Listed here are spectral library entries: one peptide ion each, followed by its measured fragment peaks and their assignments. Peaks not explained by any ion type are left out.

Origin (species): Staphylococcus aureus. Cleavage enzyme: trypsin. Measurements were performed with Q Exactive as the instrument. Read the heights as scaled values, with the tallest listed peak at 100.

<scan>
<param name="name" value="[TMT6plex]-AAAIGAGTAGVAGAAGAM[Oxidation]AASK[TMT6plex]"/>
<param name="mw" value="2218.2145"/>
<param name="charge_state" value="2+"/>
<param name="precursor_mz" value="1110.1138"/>
<mz_values>230.170 273.212 301.207 372.244 376.276 415.287 443.281 463.307 528.370 534.344 556.366 613.386 684.424 688.418 741.446 816.478 842.493 887.515 913.530 970.550 1015.573 1086.611 1140.656 1150.609 1197.679 1242.702 1268.716 1313.737 1339.751 1471.807 1542.836 1599.868 1663.867</mz_values>
<intensity_values>58.2 13.5 27.0 43.7 36.0 11.8 100.0 36.2 19.5 21.9 71.7 48.3 35.1 20.2 21.3 28.7 23.8 23.5 16.2 30.2 39.6 43.1 23.9 12.7 12.0 22.6 11.3 19.6 12.0 21.9 11.2 32.2 11.1</intensity_values>
<annotation>"tag ion" "a1+" "b1+" "b2+" "y1+" "a3+" "b3+" "y2+" "a4+" "y3+" "b4+" "b5+" "b6+" "y5-CH4SO+" "b7+" "y7-CH4SO+" "b8+" "y8-CH4SO+" "b9+" "b10+" "y10-CH4SO+" "y11-CH4SO+" "b12+" "y11+" "b13+" "y13-CH4SO+" "b14+" "y14-CH4SO+" "b15+" "y16-CH4SO+" "y17-CH4SO+" "y18-CH4SO+" "y18+"</annotation>
</scan>
Estimated confidence: 99%

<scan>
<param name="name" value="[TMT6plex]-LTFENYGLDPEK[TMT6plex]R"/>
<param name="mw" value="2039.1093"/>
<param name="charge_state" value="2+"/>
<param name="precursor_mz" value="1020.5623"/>
<mz_values>175.119 230.170 315.259 343.254 444.301 515.351 532.377 563.375 584.360 591.370 692.418 720.412 758.471 806.460 834.454 969.523 997.519 1011.556 1043.604 1054.539 1167.624 1206.668 1264.639 1282.651 1320.710 1449.752 1508.744 1596.822 1697.869</mz_values>
<intensity_values>7.4 20.9 7.3 12.0 8.9 2.1 16.9 2.4 2.9 5.1 3.4 10.8 100.0 2.1 10.0 3.5 5.9 2.8 2.6 4.5 3.3 2.2 2.1 38.7 3.5 2.0 1.8 3.1 5.9</intensity_values>
<annotation>"y1+" "tag ion" "a1+" "b1+" "b2+" "y2-NH3+" "y2+" "a3+" "int(PEK[TMT6plex])" "b3+" "a4+" "b4+" "y4+" "a5+" "b5+" "a6+" "b6+" "precursor-H2O++" "y7+" "b7+" "b8+" "y8+" "b9-H2O+" "b9+" "y9+" "y10+" "b11+" "y11+" "y12+"</annotation>
</scan>
Estimated confidence: 99%

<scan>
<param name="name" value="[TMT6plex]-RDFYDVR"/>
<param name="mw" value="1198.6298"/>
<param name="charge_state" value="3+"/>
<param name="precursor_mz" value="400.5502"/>
<mz_values>112.087 120.081 136.076 158.092 175.119 230.170 257.160 274.187 386.271 389.214 484.272 501.298 552.277 631.339 648.365 699.346 783.435 811.429 926.457</mz_values>
<intensity_values>7.4 36.8 47.7 10.2 37.7 40.1 8.4 100.0 9.3 13.9 32.1 28.0 7.2 15.4 6.1 6.1 18.8 9.9 56.3</intensity_values>
<annotation>"imm. R-NH3" "imm. F" "imm. Y" "y1-NH3+" "y1+" "tag ion" "y2-NH3+" "y2+" "b1+" "y3+" "b2-NH3+" "b2+" "y4+" "b3-NH3+" "b3+" "y5+" "a4+" "b4+" "b5+"</annotation>
</scan>
Estimated confidence: 99%

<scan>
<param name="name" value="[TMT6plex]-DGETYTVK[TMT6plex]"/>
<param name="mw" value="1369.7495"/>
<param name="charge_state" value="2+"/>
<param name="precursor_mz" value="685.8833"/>
<mz_values>136.076 230.170 345.197 376.276 402.219 475.344 503.266 531.261 576.392 604.314 632.309 739.455 767.377 777.363 795.372 840.502 868.426 878.408 896.420 967.496 977.478 995.489 1026.566</mz_values>
<intensity_values>5.7 100.0 38.6 70.4 11.8 28.1 19.3 42.8 36.5 9.9 32.1 21.7 18.9 6.0 34.6 24.6 12.2 20.9 47.5 6.6 13.0 27.7 32.8</intensity_values>
<annotation>"imm. Y" "tag ion" "b1+" "y1+" "b2+" "y2+" "a3+" "b3+" "y3+" "a4+" "b4+" "y4+" "a5+" "b5-H2O+" "b5+" "y5+" "a6+" "b6-H2O+" "b6+" "a7+" "b7-H2O+" "b7+" "y7+"</annotation>
</scan>
Estimated confidence: 99%